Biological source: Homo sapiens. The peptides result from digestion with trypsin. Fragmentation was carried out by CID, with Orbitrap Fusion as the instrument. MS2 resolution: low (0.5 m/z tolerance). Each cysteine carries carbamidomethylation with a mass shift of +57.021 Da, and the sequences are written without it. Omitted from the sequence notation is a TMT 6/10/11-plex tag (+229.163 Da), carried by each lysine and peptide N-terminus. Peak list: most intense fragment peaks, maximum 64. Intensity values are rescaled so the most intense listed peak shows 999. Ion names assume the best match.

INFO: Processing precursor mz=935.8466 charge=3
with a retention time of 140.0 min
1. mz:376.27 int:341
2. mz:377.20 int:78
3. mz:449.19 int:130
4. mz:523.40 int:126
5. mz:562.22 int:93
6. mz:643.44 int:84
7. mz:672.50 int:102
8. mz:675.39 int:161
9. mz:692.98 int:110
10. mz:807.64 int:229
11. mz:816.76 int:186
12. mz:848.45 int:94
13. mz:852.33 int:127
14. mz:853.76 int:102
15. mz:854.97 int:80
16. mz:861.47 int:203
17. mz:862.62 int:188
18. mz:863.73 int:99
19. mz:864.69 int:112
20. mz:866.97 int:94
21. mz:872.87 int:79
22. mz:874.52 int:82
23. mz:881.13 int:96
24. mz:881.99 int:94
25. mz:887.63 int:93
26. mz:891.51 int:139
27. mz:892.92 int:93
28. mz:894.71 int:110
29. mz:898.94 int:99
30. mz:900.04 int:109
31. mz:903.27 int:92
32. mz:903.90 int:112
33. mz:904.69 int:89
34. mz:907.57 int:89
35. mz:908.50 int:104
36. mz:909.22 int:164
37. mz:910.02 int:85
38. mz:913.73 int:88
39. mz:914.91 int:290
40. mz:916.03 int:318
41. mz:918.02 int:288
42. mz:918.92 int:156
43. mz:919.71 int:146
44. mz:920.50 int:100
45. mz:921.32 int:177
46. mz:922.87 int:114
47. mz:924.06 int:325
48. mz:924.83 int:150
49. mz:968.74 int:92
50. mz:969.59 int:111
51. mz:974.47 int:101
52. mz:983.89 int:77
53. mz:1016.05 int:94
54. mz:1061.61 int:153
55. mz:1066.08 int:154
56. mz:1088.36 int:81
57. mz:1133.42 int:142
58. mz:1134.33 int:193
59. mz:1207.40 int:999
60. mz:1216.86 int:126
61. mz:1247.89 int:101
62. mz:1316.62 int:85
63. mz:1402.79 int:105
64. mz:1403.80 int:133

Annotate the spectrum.
y3 +HHR = 449.19, y4 +I = 562.22, y5 +L = 675.39, y6 +W = 861.47, y7 +L = 974.47, y8 +S = 1061.61, y11 +QTL = 1403.80, b4 = 672.50, b11 = 1402.79, b14 2+ +QTL = 872.87, b15 2+ +S = 916.03, b17 2+ +LW = 1066.08, b20 2+ +LIH = 1247.89, b11-H2O 2+ = 692.98, b13-H2O 2+ = 807.64, b15-H2O 2+ = 907.57

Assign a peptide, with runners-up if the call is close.
LSELSNSQQSVQTLSLWLIHHR [99%]

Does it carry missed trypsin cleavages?
The peptide contains none.

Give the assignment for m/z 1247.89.
At m/z 1247.89: b20 2+, corresponding to the first 20 residues (LSELSNSQQSVQTLSLWLIH), charge 2+.